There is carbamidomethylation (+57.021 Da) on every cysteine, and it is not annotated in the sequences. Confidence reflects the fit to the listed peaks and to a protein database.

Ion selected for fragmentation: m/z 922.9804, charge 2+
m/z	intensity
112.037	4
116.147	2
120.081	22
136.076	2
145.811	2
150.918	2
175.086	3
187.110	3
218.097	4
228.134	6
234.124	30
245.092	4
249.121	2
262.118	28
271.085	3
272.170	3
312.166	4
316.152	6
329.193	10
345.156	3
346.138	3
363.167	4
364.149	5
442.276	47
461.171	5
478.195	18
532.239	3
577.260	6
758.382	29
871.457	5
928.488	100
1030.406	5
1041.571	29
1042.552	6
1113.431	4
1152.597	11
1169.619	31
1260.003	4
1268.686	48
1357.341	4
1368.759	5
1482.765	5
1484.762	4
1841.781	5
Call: NFTDVVQIGIGGSDLGPR - 0.99
Elemental formula: C80H129N23O27; Monoisotopic mass: 1843.9428 Da; Matched intensity: 88%; Cleavages seen: 12 of 17; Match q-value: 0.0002; Source protein: Glucose-6-phosphate isomerase (pgi, S6A839); Position in protein: 144-161; Residues whose order the peaks leave open: N1-F2, G11-D14, P17-R18
Matched peaks:
928.488 → y10
1268.686 → y13
442.276 → y4
1169.619 → y12
234.124 → a2
1041.571 → y11
758.382 → y8
262.118 → b2
120.081 → imm. F
478.195 → b4
1152.597 → y12-NH3
329.193 → y3
316.152 → int(TDV)
228.134 → int(VQ)
577.260 → b5
461.171 → b4-NH3
1482.765 → y15
871.457 → y9
364.149 → int(FTD)
245.092 → b2-NH3
363.167 → b3
312.166 → y3-NH3
272.170 → y2
345.156 → b3-H2O
346.138 → b3-NH3
249.121 → int(FT)

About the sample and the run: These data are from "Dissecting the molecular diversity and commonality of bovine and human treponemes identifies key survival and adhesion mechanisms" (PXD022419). Sample details: organism: Treponema pedis; material: cell pellet. Proteins were proteolysed with trypsin. Acquisition was done on Q Exactive.